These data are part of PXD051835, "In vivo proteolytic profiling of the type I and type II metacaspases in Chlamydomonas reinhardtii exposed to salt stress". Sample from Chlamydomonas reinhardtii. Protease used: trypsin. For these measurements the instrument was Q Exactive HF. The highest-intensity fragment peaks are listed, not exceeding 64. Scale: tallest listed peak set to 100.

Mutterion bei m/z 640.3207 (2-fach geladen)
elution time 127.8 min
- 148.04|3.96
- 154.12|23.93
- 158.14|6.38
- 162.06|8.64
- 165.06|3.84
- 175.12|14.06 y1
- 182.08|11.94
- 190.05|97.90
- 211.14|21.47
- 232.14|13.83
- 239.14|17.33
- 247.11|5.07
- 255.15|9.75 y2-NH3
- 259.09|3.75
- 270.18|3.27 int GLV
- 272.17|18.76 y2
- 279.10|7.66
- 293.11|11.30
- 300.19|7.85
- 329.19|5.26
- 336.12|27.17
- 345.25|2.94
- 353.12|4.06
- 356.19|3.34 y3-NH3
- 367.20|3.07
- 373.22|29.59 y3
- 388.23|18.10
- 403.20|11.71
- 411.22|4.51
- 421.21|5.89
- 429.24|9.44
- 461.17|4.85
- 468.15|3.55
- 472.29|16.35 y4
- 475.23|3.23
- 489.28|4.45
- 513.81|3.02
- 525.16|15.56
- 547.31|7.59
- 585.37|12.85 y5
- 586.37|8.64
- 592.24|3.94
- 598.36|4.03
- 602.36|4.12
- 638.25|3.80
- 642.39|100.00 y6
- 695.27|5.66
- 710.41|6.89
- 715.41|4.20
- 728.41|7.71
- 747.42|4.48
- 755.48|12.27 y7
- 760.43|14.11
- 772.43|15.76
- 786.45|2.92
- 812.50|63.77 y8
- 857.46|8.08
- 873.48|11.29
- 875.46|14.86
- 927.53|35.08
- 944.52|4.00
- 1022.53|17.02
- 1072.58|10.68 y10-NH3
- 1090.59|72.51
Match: [+43.0058]-M[+15.9949]YNGIGLVTPR
Chance of being right: 90%
Modified residues: carbamylation on the N-terminus and oxidation on M1
Chemical formula: C55H90N16O17S
Intensity explained: 32%
From protein: Uncharacterized protein (CHLRE_09g409200v5, A0A2K3DFH0)
Protein positions: 1-11
Protein's organism: Chlamydomonas reinhardtii
Precursor neutral mass: 1278.627 Da